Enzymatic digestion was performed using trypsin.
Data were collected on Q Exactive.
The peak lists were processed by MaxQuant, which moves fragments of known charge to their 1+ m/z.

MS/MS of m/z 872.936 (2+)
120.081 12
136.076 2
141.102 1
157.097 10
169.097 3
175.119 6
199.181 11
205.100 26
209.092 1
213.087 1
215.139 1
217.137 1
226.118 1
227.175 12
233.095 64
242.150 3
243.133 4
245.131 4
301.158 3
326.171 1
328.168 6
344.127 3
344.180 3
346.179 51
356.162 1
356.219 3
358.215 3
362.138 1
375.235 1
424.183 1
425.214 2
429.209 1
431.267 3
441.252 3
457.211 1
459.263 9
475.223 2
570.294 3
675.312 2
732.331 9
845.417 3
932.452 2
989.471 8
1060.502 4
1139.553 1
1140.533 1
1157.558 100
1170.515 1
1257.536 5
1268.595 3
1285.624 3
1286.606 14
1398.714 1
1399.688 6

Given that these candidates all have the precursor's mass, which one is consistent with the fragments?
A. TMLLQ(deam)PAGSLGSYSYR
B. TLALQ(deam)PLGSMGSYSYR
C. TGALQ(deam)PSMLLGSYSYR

Choice A, TMLLQ(deam)PAGSLGSYSYR.

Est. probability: 98%
What each peak is: 175.119 y1; 425.214 y3; 675.312 y5; 732.331 y6; 845.417 y7; 932.452 y8; 989.471 y9; 1060.502 y10; 1157.558 y11; 1286.606 y12; 1399.688 y13; 233.095 b2; 346.179 b3; 459.263 b4; 1139.553 y11-H2O; 1140.533 y11-NH3; 1268.595 y12-H2O; 328.168 b3-H2O; 441.252 b4-H2O; 570.294 b5-H2O; 205.100 a2; 431.267 a4; 141.102 int PA-CO; 169.097 int PA; 199.181 int LL-CO; 215.139 int LQ(deam)-CO; 217.137 int ML-CO; 226.118 int PAG; 227.175 int LL; 243.133 int LQ(deam); 245.131 int ML; 356.219 int LLQ(deam); 358.215 int MLL; 136.076 imm(Y)